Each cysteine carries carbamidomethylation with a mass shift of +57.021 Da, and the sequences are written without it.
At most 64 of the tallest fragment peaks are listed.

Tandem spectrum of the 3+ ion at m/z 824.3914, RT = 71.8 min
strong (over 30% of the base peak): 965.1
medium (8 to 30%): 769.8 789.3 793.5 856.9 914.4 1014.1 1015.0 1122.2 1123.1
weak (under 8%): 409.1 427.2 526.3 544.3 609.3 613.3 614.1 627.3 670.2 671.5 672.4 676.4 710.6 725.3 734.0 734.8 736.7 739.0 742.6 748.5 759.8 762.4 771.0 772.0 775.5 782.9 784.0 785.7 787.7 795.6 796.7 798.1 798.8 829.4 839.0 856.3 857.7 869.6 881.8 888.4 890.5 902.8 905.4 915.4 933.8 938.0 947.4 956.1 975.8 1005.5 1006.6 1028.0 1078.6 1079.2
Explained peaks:
mz,ion
914.4,y16++
1122.2,y20++
1014.1,y18++
769.8,y13++
427.2,b4-H2O
526.3,b5-H2O
544.3,b5
1005.5,b10
671.5,y6
ID: EVSEVTDSSAQIHWCAPNSVVR 99%
PTMs: only the fixed ones; Calculated monoisotopic mass: 2470.1547 Da; Mass error: -0.9 ppm; Backbone bonds with an ion: 7 of 21; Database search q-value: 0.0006; Protein: Leucine rich repeat neuronal 4 (LRRN4, A0A8V0Z6Z2); Protein's organism: Gallus gallus; Observed mass: 2470.152 Da; Order not fixed by the main ion series: E1-V2, S3-E4, D7-S9, Q11-A16, P17-R22

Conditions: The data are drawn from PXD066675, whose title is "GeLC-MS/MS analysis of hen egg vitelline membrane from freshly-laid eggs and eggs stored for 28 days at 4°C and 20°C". Organism: Gallus gallus. The study asks how the proteome of the hen egg vitelline membrane changes during 28 days of egg storage at 4 °C and at 20 °C. Membranes from freshly laid eggs and from stored eggs were pooled (six pools of four eggs per condition) and analysed by label-free GeLC-MS/MS in technical triplicate. Digestion of the proteins employed trypsin. Instrument: LTQ Orbitrap Velos. The fragment scans are low resolution (about ±0.5 m/z).